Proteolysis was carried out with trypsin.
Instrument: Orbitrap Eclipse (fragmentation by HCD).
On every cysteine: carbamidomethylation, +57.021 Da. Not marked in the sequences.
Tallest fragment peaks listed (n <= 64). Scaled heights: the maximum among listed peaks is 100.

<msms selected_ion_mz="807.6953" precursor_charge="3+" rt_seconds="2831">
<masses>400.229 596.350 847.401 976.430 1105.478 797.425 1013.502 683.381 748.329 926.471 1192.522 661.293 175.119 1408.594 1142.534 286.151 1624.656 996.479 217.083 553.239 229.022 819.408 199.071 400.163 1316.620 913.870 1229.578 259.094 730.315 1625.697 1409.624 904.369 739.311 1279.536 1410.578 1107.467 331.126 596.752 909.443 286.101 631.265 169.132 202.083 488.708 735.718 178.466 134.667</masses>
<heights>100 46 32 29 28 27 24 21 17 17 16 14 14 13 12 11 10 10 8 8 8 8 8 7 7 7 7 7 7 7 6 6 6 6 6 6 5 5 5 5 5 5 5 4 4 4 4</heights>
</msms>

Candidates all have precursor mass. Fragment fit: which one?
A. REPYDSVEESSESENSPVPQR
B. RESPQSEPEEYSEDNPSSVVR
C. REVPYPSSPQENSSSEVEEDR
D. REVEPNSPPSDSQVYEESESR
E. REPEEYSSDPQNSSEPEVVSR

REPYDSVEESSESENSPVPQR, option A. The b and y ion matches total 22 for A, 3 for B, 4 for C, 3 for D and 2 for E.

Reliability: firm
Fragment assignments: y1 175.119, internal-ES-H2O 199.071, internal-NS 202.083, internal-ES 217.083, internal-EE 259.094, b2 286.151, internal-SEN 331.126, y3 400.229, b9++ 553.239, y5 596.350, b10++ 596.752, b11-H2O++ 631.265, b5 661.293, y6 683.381, b6-H2O 730.315, b13-H2O++ 739.311, b6 748.329, y7 797.425, b7 847.401, b16-H2O++ 904.369, y8-NH3 909.443, y8 926.471, b8 976.430, y9-NH3 996.479, y9 1013.502, b9 1105.478, y10 1142.534, b10 1192.522, y11 1229.578, b11 1279.536, y12 1316.620, b12 1408.594, b14 1624.656